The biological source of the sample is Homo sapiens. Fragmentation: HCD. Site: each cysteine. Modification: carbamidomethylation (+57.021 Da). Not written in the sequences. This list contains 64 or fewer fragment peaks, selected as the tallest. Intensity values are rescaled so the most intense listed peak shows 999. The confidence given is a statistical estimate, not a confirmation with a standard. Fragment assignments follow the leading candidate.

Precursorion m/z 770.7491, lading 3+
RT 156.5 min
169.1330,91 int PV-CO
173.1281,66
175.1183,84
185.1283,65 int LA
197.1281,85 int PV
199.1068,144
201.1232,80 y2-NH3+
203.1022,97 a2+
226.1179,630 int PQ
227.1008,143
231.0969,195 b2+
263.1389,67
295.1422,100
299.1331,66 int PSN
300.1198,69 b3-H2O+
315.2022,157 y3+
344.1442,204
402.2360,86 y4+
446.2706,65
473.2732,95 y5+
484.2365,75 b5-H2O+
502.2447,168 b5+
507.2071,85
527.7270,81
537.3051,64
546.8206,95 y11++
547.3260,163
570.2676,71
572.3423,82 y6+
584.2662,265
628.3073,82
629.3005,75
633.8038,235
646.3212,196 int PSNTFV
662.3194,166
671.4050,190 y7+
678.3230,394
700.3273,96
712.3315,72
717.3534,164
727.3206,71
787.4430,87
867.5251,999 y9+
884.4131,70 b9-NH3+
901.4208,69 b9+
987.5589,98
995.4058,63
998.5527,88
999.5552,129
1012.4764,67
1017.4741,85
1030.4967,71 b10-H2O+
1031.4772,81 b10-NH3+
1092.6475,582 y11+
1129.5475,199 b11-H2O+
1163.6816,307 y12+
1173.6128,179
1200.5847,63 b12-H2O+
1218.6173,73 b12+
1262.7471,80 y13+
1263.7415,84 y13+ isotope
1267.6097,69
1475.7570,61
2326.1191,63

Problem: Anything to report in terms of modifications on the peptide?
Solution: No, none to report.

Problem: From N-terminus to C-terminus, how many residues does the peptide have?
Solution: It has 23 residues.

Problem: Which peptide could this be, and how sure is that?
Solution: {"TESLAPSNTFVAPQPVVVASPAK": "99%"}

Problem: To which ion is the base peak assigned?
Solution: At m/z 867.5251: y9+, corresponding to the last 9 residues (PVVVASPAK), charge 1+.

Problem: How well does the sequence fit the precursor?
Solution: The m/z calculates to 770.7495, so the error is -0.5 ppm.

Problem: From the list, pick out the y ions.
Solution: y3, y4, y5, y6, y7, y9, y11, y12 and y13.